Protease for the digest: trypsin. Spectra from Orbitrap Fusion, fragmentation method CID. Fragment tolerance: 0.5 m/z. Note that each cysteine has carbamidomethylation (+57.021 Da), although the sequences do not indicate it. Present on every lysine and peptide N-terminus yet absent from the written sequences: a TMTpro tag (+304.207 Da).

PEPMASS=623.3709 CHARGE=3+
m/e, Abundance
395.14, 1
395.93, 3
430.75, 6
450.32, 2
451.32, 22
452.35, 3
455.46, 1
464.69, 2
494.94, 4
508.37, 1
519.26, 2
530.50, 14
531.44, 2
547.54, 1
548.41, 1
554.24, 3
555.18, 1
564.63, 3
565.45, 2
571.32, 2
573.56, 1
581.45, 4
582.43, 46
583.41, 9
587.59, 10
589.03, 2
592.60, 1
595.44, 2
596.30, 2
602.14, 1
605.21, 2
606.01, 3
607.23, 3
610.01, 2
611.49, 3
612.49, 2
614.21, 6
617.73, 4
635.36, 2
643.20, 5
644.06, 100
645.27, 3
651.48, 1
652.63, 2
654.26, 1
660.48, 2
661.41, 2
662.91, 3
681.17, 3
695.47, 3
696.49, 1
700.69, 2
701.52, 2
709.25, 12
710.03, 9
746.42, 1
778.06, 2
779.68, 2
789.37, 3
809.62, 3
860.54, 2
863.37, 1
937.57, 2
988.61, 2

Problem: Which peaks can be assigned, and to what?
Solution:
451.32,y1 +K
582.43,y2 +M
695.47,y3 +I
809.62,y4 +N
660.48,b3 +LLE
789.37,b4 +E
860.54,b5 +A
430.75,b5^2+
494.94,b6^2+ +Q
530.50,b7^2+ +A
587.59,b8^2+ +N
644.06,b9^2+ +I
709.25,b10^2+ +M
452.35,y1 13C
583.41,y2 13C
696.49,y3 13C

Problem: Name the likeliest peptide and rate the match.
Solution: LLEEAQANIMK
Reliability: 99%

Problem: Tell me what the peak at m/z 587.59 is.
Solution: m/z 587.59 is identified as b8^2+, representing the first 8 residues (LLEEAQAN), charge 2+.

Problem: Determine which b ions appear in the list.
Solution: b3, b4, b5, b6, b7, b8, b9 and b10.